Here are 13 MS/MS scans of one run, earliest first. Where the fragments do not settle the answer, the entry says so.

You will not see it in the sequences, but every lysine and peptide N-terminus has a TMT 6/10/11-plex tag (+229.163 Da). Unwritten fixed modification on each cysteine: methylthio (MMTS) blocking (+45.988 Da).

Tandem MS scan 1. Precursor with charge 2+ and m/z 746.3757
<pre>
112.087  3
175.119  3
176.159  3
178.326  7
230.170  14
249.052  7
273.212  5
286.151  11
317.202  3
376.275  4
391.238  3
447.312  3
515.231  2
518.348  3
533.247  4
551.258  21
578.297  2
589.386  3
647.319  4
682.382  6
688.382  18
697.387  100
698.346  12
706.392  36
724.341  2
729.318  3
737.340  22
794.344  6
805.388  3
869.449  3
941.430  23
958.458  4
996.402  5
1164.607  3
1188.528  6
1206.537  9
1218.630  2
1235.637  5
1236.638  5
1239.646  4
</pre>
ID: SSSSS(+79.97)ASAAAK (0.55); else SSSSSAS(+79.97)AAAK (0.25)
The doubt is over which residue is modified.
From protein: Hydroxyacyl-coenzyme A dehydrogenase, mitochondrial (Hadh, Q61425); Species: Mus musculus
Peaks accounted for for the first candidate:
| m/z | ion |
|---|---|
| 376.275 | y1 |
| 447.312 | y2 |
| 518.348 | y3 |
| 589.386 | y4 |
| 317.202 | b1 |
| 578.297 | b4 |
| 647.319 | b5-H3PO4 |
| 805.388 | b7-H3PO4 |
| 697.387 | parent-H3PO4(2+) |
| 230.170 | cleaved tag |

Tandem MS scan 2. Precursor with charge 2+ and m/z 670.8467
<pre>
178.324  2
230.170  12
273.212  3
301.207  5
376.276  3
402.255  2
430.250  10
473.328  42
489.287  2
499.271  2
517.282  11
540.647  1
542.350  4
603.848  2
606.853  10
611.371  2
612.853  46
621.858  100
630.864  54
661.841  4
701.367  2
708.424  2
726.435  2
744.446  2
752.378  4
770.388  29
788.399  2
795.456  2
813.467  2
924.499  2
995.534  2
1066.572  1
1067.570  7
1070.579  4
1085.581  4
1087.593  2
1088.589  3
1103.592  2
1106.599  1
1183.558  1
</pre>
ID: AESPSS(+79.97)PK (0.98)
Elemental formula: C49[13C]8H96N11[15N]2O21P; Matched intensity: 60%; From protein: Nascent polypeptide-associated complex subunit alpha, muscle-specific form (Naca, P70670); Species: Mus musculus; Specificity: one end was not made by the enzyme
Peaks accounted for:
| m/z | ion |
|---|---|
| 376.276 | y1 |
| 473.328 | y2 |
| 301.207 | b1 |
| 430.250 | b2 |
| 517.282 | b3 |
| 701.367 | b5 |
| 542.350 | y3-H3PO4 |
| 726.435 | y5-H3PO4 |
| 813.467 | y6-H3PO4 |
| 499.271 | b3-H2O |
| 770.388 | b6-H3PO4 |
| 273.212 | a1 |
| 402.255 | a2 |
| 489.287 | a3 |
| 621.858 | parent-H3PO4(2+) |
| 661.841 | parent-H2O(2+) |
| 230.170 | cleaved tag |

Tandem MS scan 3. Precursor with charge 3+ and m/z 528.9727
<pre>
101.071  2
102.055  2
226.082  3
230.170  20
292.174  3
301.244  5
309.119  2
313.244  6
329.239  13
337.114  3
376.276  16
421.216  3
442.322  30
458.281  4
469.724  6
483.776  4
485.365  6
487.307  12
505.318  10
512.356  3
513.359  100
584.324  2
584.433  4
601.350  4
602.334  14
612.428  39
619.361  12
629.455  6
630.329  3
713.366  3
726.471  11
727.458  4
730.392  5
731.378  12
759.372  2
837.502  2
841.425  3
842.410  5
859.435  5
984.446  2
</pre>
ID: VLAVNQ(-17.03)ENEK (0.65); else VLAVNQEN(-17.03)EK (0.10)
The doubt is over which residue is modified.
Peaks accounted for for the first candidate:
| m/z | ion |
|---|---|
| 376.276 | y1 |
| 505.318 | y2 |
| 619.361 | y3 |
| 859.435 | y5 |
| 329.239 | b1 |
| 442.322 | b2 |
| 513.359 | b3 |
| 612.428 | b4 |
| 726.471 | b5 |
| 837.502 | b6 |
| 487.307 | y2-H2O |
| 601.350 | y3-H2O |
| 602.334 | y3-NH3 |
| 730.392 | y4-H2O |
| 731.378 | y4-NH3 |
| 841.425 | y5-H2O |
| 842.410 | y5-NH3 |
| 421.216 | y5-H2O(2+) |
| 301.244 | a1 |
| 485.365 | a3 |
| 584.433 | a4 |
| 226.082 | int(NQ(-17.03)) |
| 102.055 | E immonium |
| 230.170 | cleaved tag |

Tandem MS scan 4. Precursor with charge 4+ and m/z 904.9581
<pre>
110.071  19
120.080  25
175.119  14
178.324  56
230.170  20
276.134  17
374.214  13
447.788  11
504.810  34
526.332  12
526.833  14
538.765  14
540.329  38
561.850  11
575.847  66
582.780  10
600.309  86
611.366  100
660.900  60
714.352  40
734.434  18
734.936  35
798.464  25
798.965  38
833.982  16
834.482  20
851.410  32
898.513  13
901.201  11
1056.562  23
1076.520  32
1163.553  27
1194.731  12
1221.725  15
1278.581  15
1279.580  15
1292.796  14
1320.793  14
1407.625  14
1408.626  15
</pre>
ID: RLLGPQNAAAVFQAQ(+0.98)NSDVQDSPQHNPEQAR (0.40); else RLLGPQNAAAVFQAQNSDVQDSPQHNPEQAR via the M+1 peak (0.25); else RLLGPQNAAAVFQAQNSDVQ(+0.98)DSPQHNPEQAR (0.15); else RLLGPQNAAAVFQAQN(+0.98)SDVQDSPQHNPEQAR (0.10)
From protein: Myotilin (Myot, Q9JIF9); Species: Mus musculus
Peaks accounted for for the first candidate:
| m/z | ion |
|---|---|
| 175.119 | y1 |
| 374.214 | y3 |
| 600.309 | y5 |
| 714.352 | y6 |
| 851.410 | y7 |
| 1076.520 | y9 |
| 538.765 | y9(2+) |
| 1163.553 | y10 |
| 1278.581 | y11 |
| 447.788 | b6(2+) |
| 504.810 | b7(2+) |
| 540.329 | b8(2+) |
| 575.847 | b9(2+) |
| 1221.725 | b10 |
| 611.366 | b10(2+) |
| 1320.793 | b11 |
| 660.900 | b11(2+) |
| 734.434 | b12(2+) |
| 798.464 | b13(2+) |
| 833.982 | b14(2+) |
| 1056.562 | b18(2+) |
| 1292.796 | a11 |
| 276.134 | int(FQ) |
| 110.071 | H immonium |
| 120.080 | F immonium |
| 230.170 | cleaved tag |
| 798.965 | b13(2+) M+1 |
| 834.482 | b14(2+) M+1 |
| 1279.580 | y11 M+1 |

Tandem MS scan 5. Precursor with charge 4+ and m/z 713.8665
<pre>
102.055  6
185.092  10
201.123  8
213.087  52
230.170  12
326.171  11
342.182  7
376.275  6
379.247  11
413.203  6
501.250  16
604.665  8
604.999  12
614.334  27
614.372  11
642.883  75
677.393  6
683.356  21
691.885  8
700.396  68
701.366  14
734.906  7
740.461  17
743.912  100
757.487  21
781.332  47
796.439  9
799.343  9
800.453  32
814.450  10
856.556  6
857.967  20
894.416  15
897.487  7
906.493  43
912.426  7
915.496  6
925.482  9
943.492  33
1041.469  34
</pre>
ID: DSS(+79.97)ISLEPDLSN(+0.98)GGSNIVPQRK (0.90)
Elemental formula: C112[13C]8H201N30[15N]2O45P; Matched intensity: 93%; From protein: Cardiomyopathy-associated protein 5 (Cmya5, Q70KF4); Species: Mus musculus
Peaks accounted for:
| m/z | ion |
|---|---|
| 376.275 | y1 |
| 757.487 | y4 |
| 379.247 | y4(2+) |
| 856.556 | y5 |
| 614.372 | y9(2+) |
| 642.883 | y10(2+) |
| 700.396 | y11(2+) |
| 743.912 | y12(2+) |
| 800.453 | y13(2+) |
| 857.967 | y14(2+) |
| 906.493 | y15(2+) |
| 604.665 | y15(3+) |
| 799.343 | b5 |
| 912.426 | b6 |
| 1041.469 | b7 |
| 740.461 | y4-NH3 |
| 691.885 | y11-NH3(2+) |
| 734.906 | y12-H2O(2+) |
| 897.487 | y15-H2O(2+) |
| 501.250 | b3-H3PO4 |
| 614.334 | b4-H3PO4 |
| 701.366 | b5-H3PO4 |
| 781.332 | b5-H2O |
| 814.450 | b6-H3PO4 |
| 894.416 | b6-H2O |
| 943.492 | b7-H3PO4 |
| 185.092 | int(PD-CO) |
| 201.123 | int(IS) |
| 213.087 | int(PD) |
| 326.171 | int(PDL) |
| 413.203 | int(PDLS) |
| 102.055 | E immonium |
| 230.170 | cleaved tag |
| 604.999 | y15(3+) M+1 |

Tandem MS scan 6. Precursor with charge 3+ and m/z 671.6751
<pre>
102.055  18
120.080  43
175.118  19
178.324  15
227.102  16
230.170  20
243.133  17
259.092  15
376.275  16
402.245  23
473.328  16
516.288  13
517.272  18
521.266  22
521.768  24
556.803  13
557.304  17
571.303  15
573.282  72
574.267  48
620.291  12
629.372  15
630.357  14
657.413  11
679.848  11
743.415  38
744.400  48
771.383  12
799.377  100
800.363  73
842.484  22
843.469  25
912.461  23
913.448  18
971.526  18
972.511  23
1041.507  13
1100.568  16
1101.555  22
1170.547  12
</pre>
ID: NNDPELEEVNLN(+0.98)NIR (0.40); else NNDPELEEVNLNNIR via the M+1 peak (0.30); else NNDPELEEVN(+0.98)LNNIR (0.25)
From protein: Tropomodulin-1 (Tmod1, P49813); Species: Mus musculus
Peaks accounted for for the first candidate:
| m/z | ion |
|---|---|
| 175.118 | y1 |
| 402.245 | y3 |
| 517.272 | y4 |
| 630.357 | y5 |
| 744.400 | y6 |
| 843.469 | y7 |
| 972.511 | y8 |
| 1101.555 | y9 |
| 573.282 | b3 |
| 799.377 | b5 |
| 912.461 | b6 |
| 1041.507 | b7 |
| 1170.547 | b8 |
| 771.383 | a5 |
| 227.102 | int(PE) |
| 243.133 | int(EL) |
| 259.092 | int(EE) |
| 102.055 | E immonium |
| 230.170 | cleaved tag |

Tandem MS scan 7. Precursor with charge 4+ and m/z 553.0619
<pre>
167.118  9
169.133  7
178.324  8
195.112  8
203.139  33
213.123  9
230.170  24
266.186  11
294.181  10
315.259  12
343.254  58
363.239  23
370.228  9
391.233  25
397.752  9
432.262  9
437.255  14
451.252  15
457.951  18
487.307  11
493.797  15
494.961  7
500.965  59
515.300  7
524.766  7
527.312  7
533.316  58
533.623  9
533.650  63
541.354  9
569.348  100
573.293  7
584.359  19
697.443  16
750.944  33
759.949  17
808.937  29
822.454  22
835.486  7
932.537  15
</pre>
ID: IPEPSS(+79.97)PIKEPPPVLA (0.60); else IPEPS(+79.97)SPIKEPPPVLA (0.25)
The doubt is over which residue is modified.
From protein: Myopalladin (Mypn, Q5DTJ9); Species: Mus musculus
Peaks accounted for for the first candidate:
| m/z | ion |
|---|---|
| 203.139 | y2 |
| 343.254 | b1 |
| 569.348 | b3 |
| 808.937 | b10(2+) |
| 822.454 | b6-H3PO4 |
| 759.949 | b10-H3PO4(2+) |
| 315.259 | a1 |
| 541.354 | a3 |
| 294.181 | int(PPV) |
| 391.233 | int(PPPV) |
| 584.359 | int(KEP) |
| 697.443 | int(PIKE) |
| 230.170 | cleaved tag |

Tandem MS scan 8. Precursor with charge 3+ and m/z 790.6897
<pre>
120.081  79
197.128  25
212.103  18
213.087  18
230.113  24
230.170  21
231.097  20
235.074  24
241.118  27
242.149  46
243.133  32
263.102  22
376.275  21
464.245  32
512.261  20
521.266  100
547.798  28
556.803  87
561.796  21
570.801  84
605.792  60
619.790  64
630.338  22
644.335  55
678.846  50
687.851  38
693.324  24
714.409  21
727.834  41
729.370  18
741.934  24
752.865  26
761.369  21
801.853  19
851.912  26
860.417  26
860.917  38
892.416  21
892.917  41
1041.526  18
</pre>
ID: RAGAEGS(+79.97)SNVFSM(+15.99)FDQTQI (0.45); else RAGAEGSS(+79.97)NVFSM(+15.99)FDQTQI (0.45)
The doubt is over which residue is modified.
From protein: Myosin regulatory light chain 11 (Myl11, P97457); Species: Mus musculus
Peaks accounted for for the first candidate:
| m/z | ion |
|---|---|
| 714.409 | b5 |
| 619.790 | b10(2+) |
| 693.324 | b11(2+) |
| 242.149 | y2-H2O |
| 243.133 | y2-NH3 |
| 464.245 | b8-H3PO4(2+) |
| 1041.526 | b9-H3PO4 |
| 521.266 | b9-H3PO4(2+) |
| 570.801 | b10-H3PO4(2+) |
| 644.335 | b11-H3PO4(2+) |
| 687.851 | b12-H3PO4(2+) |
| 727.834 | b12-H2O(2+) |
| 761.369 | b13-H3PO4(2+) |
| 801.853 | b13-NH3(2+) |
| 892.416 | b15-H3PO4(2+) |
| 212.103 | int(QT-H2O) |
| 230.113 | int(QT) |
| 235.074 | int(SM(+15.99)) |
| 263.102 | int(FD) |
| 120.081 | F immonium |
| 230.170 | cleaved tag |
| 892.917 | b15-H3PO4(2+) M+1 |

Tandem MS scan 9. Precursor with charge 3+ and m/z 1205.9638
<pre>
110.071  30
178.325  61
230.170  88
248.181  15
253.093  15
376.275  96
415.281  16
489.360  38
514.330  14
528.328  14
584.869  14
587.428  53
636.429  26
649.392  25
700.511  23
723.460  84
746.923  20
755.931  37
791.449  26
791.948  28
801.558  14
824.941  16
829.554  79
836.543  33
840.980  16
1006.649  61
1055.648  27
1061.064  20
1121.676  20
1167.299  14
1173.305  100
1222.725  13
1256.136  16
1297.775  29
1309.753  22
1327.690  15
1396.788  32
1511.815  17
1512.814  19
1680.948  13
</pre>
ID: KIEPELEGS(+79.97)SAVTSHDSSTN(+0.98)GLISFIK via the M+1 peak (0.90)
Elemental formula: C147[13C]12H260N34[15N]3O55P; Matched intensity: 82%; From protein: Glucose-6-phosphate isomerase (Gpi, P06745); Species: Mus musculus
Peaks accounted for:
| m/z | ion |
|---|---|
| 376.275 | y1 |
| 489.360 | y2 |
| 636.429 | y3 |
| 723.460 | y4 |
| 836.543 | y5 |
| 1006.649 | y7 |
| 1121.676 | y8 |
| 1222.725 | y9 |
| 1309.753 | y10 |
| 1396.788 | y11 |
| 1511.815 | y12 |
| 824.941 | y13(2+) |
| 587.428 | b1 |
| 700.511 | b2 |
| 829.554 | b3 |
| 415.281 | b3(2+) |
| 1055.648 | b5 |
| 528.328 | b5(2+) |
| 584.869 | b6(2+) |
| 1297.775 | b7 |
| 649.392 | b7(2+) |
| 755.931 | b10-H3PO4(2+) |
| 791.449 | b11-H3PO4(2+) |
| 1680.948 | b12-H3PO4 |
| 840.980 | b12-H3PO4(2+) |
| 1061.064 | b16-H3PO4(2+) |
| 1256.136 | b20-H3PO4(2+) |
| 801.558 | a3 |
| 253.093 | int(HD) |
| 110.071 | H immonium |
| 230.170 | cleaved tag |
| 791.948 | b11-H3PO4(2+) M+1 |
| 1512.814 | y12 M+1 |

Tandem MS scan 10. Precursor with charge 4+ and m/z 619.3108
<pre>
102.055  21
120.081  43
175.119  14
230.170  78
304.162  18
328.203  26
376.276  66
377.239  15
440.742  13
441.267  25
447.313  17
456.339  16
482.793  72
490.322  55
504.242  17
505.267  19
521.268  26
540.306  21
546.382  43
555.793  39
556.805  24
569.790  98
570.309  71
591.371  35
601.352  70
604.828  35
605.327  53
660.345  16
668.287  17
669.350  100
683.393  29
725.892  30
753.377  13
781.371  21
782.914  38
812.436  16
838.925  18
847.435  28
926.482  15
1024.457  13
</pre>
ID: AGT(+79.97)Q(+0.98)IENIEEDFRDGLK (0.90)
Elemental formula: C98[13C]8H171N24[15N]2O39P; Matched intensity: 60%; From protein: Alpha-actinin-1 (Actn1, Q7TPR4); Species: Mus musculus
Peaks accounted for:
| m/z | ion |
|---|---|
| 376.276 | y1 |
| 546.382 | y3 |
| 482.793 | y6(2+) |
| 540.306 | y7(2+) |
| 604.828 | y8(2+) |
| 669.350 | y9(2+) |
| 725.892 | y10(2+) |
| 782.914 | y11(2+) |
| 847.435 | y12(2+) |
| 668.287 | b4 |
| 781.371 | b5 |
| 1024.457 | b7 |
| 660.345 | y9-H2O(2+) |
| 838.925 | y12-NH3(2+) |
| 441.267 | b3-H3PO4 |
| 570.309 | b4-H3PO4 |
| 683.393 | b5-H3PO4 |
| 812.436 | b6-H3PO4 |
| 926.482 | b7-H3PO4 |
| 753.377 | a5 |
| 102.055 | E immonium |
| 120.081 | F immonium |
| 230.170 | cleaved tag |

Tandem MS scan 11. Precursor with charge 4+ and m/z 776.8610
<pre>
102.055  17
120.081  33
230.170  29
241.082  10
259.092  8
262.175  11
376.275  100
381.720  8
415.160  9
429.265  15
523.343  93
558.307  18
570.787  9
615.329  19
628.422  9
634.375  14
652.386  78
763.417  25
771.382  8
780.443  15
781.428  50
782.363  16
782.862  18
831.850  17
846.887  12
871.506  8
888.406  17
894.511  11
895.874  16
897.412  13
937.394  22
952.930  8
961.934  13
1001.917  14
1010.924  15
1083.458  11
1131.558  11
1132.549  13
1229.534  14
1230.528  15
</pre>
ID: AGAEGS(+79.97)SNVFSM(+15.99)FDQTQIQEFKE (0.45); else AGAEGSS(+79.97)NVFSM(+15.99)FDQTQIQEFKE (0.40)
The doubt is over which residue is modified.
From protein: Myosin regulatory light chain 11 (Myl11, P97457); Species: Mus musculus
Peaks accounted for for the first candidate:
| m/z | ion |
|---|---|
| 652.386 | y3 |
| 781.428 | y4 |
| 429.265 | b3 |
| 558.307 | b4 |
| 615.329 | b5 |
| 1229.534 | b10 |
| 634.375 | y3-H2O |
| 763.417 | y4-H2O |
| 771.382 | b7-H3PO4 |
| 1131.558 | b10-H3PO4 |
| 102.055 | E immonium |
| 120.081 | F immonium |
| 230.170 | cleaved tag |
| 1230.528 | b10 M+1 |

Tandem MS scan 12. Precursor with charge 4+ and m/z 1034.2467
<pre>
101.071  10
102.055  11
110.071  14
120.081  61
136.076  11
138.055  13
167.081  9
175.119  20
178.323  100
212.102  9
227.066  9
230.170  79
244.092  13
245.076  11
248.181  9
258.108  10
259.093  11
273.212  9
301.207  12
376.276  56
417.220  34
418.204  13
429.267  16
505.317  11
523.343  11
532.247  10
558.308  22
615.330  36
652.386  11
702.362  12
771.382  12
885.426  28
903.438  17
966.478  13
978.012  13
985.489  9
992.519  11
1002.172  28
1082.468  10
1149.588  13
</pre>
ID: AGAEGSSNVFS(+79.97)MFDQTQIQEFKEAFTVIDQNR via the M+1 peak (0.35); else AGAEGSSNVFSMFDQT(+79.97)QIQEFKEAFTVIDQNR via the M+1 peak (0.25); else AGAEGSS(+79.97)NVFSMFDQTQIQEFKEAFTVIDQNR via the M+1 peak (0.10); else AGAEGSSNVFS(+79.97)MFDQTQIQ(+0.98)EFKEAFTVIDQNR (0.10)
Peaks accounted for for the first candidate:
| m/z | ion |
|---|---|
| 175.119 | y1 |
| 417.220 | y3 |
| 532.247 | y4 |
| 992.519 | y8 |
| 301.207 | b1 |
| 429.267 | b3 |
| 558.308 | b4 |
| 615.330 | b5 |
| 702.362 | b6 |
| 903.438 | b8 |
| 771.382 | b7-H2O |
| 885.426 | b8-H2O |
| 273.212 | a1 |
| 258.108 | int(GAE) |
| 101.071 | Q immonium |
| 102.055 | E immonium |
| 120.081 | F immonium |
| 230.170 | cleaved tag |

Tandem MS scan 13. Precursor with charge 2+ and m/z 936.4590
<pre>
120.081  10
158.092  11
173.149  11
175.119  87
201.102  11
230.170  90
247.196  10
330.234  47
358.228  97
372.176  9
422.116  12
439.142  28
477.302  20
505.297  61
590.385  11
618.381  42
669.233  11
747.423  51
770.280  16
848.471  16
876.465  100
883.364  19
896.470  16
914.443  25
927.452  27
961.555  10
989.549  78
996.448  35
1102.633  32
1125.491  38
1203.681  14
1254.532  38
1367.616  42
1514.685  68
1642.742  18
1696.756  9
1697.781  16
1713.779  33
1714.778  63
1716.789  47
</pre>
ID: QFLEELLTTQ(+0.98)CDR (0.98)
Elemental formula: C77[13C]4H131N18[15N]O27S2; Matched intensity: 82%
Peaks accounted for:
| m/z | ion |
|---|---|
| 175.119 | y1 |
| 439.142 | y3 |
| 669.233 | y5 |
| 770.280 | y6 |
| 883.364 | y7 |
| 996.448 | y8 |
| 1125.491 | y9 |
| 1254.532 | y10 |
| 1367.616 | y11 |
| 1514.685 | y12 |
| 358.228 | b1 |
| 505.297 | b2 |
| 618.381 | b3 |
| 747.423 | b4 |
| 876.465 | b5 |
| 989.549 | b6 |
| 1102.633 | b7 |
| 1203.681 | b8 |
| 1697.781 | b12 |
| 158.092 | y1-NH3 |
| 422.116 | y3-NH3 |
| 330.234 | a1 |
| 477.302 | a2 |
| 590.385 | a3 |
| 848.471 | a5 |
| 961.555 | a6 |
| 927.452 | parent-H2O(2+) |
| 372.176 | int(LEE) |
| 120.081 | F immonium |
| 230.170 | cleaved tag |

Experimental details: Sample: Mus musculus. The study asks how the natural compound Corylin delays aging in mice, using proteome, phosphoproteome and lysine acetylome profiling of quadriceps, kidney and liver from male and female mice. Young, aged, and aged Corylin-treated mice are compared, with samples multiplexed by TMT 10-plex labeling alongside a pooled reference channel. These runs are the phosphoproteome part. Recorded for this sample: strain: C57BL/6J; material: quadriceps muscle; extract: TiO2 phosphopeptide enrichment (acetyl-lysine flow-through); sex: female; mixed groups: young, aged, aged + Corylin, pooled reference. The peptides come from proteins digested with trypsin. Measured on Orbitrap Fusion Lumos.